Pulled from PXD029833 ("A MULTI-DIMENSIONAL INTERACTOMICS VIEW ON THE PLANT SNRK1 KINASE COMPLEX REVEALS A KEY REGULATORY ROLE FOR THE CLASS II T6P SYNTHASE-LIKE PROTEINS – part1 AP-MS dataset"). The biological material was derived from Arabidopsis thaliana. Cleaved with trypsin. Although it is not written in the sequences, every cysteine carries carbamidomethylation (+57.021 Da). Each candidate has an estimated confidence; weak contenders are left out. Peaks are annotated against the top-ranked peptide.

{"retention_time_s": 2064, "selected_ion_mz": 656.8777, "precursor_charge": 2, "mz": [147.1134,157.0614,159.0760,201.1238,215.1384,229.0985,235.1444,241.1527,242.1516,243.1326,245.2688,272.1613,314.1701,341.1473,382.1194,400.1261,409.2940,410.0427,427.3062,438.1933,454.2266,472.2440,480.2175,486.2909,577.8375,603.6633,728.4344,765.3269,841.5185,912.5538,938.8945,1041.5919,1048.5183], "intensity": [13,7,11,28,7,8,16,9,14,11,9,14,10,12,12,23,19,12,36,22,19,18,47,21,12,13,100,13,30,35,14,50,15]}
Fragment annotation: y(6) 728.4344, y(9) 1041.5919, y(8) 912.5538, y(7) 841.5185, b(5)-H2O 454.2266, b(5) 472.2440, b(3) 272.1613, y(1) 147.1134, y(10)++ 577.8375, int PEN 341.1473, b(2) 159.0760, int IE 243.1326, int AIE 314.1701, int IE-CO 215.1384
Best candidate: SAIEALPENLKK, secure, 99%
PTMs: none
Elemental formula: C58H101N15O19
Theoretical neutral mass: 1311.7398 Da
Precursor error: +0.8 ppm
Order taken from the database: S1-A2, P7-K11